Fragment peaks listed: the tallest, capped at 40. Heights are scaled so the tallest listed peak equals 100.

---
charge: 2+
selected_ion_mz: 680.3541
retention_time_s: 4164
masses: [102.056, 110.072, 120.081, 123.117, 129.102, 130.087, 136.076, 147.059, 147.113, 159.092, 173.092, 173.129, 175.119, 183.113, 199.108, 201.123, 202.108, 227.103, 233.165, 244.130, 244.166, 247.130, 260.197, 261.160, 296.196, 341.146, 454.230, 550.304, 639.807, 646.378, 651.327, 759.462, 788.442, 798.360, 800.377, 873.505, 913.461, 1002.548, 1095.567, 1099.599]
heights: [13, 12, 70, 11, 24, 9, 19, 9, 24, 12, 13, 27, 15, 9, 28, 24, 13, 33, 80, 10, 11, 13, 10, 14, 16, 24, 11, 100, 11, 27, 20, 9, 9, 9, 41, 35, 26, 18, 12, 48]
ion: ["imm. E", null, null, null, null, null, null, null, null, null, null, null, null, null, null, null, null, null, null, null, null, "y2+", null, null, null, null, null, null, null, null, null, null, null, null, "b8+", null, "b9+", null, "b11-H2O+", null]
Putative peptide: KGDEAEAVILSID
Confidence in the match: favoured
Neutral mass: 1358.694 Da

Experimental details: Enzymatic digestion was performed using trypsin. The peptide ions were fragmented by HCD; the mass spectrometer was Q Exactive HF-X.